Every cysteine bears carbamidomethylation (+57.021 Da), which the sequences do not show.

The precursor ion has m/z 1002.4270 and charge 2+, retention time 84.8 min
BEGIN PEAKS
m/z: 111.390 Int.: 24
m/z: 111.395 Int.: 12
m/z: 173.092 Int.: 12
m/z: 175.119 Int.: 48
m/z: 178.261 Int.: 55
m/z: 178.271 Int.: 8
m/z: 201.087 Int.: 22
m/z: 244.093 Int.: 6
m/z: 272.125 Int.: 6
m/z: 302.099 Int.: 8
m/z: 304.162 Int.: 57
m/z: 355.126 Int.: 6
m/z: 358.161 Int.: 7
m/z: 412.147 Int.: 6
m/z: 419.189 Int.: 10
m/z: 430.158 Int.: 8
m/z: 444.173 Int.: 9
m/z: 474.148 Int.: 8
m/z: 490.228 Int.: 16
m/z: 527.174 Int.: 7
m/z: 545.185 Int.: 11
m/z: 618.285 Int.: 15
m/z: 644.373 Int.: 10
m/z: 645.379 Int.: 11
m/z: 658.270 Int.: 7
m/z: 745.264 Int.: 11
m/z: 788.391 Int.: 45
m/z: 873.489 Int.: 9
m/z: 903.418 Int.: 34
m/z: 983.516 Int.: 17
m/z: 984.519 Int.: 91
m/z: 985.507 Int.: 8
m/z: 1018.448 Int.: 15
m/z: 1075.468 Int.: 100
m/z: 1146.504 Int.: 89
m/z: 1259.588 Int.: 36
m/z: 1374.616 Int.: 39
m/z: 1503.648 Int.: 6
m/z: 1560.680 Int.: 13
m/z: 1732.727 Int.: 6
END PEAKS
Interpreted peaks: 175.119: y(1) | 304.162: y(2) | 419.189: y(3) | 490.228: y(4) | 618.285: y(5) | 788.391: y(7) | 903.418: y(8) | 1018.448: y(9) | 1075.468: y(10) | 1146.504: y(11) | 1259.588: y(12) | 1374.616: y(13) | 1503.648: y(14) | 1560.680: y(15) | 1732.727: y(17) | 201.087: b(2) | 272.125: b(3) | 444.173: b(5) | 745.264: b(8) | 173.092: a(2) | 244.093: internal AGD | 302.099: internal DGE | 358.161: internal EDL
Candidate sequences:
* AEAGDGEDLAGDDGLQADER	very high, 99%
PTMs: none; Molecular formula: C78H122N24O38; Monoisotopic mass: 2002.8352 Da; Mass error: +2.1 ppm; Matched intensity: 67%; Bonds covered: 16 of 19; From protein: Tail-specific protease (prc, A0AAN1BK57); Location: 635-654; Protein's organism: Rhizobium etli; Order taken from the database: A1-E2, G4-D5, G14-L15

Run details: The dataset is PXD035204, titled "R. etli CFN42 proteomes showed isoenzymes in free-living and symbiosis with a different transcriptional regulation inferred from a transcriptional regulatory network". Biological source: Rhizobium etli CFN 42. Digestion protease: trypsin. Fragmentation was carried out by HCD, with LTQ as the instrument.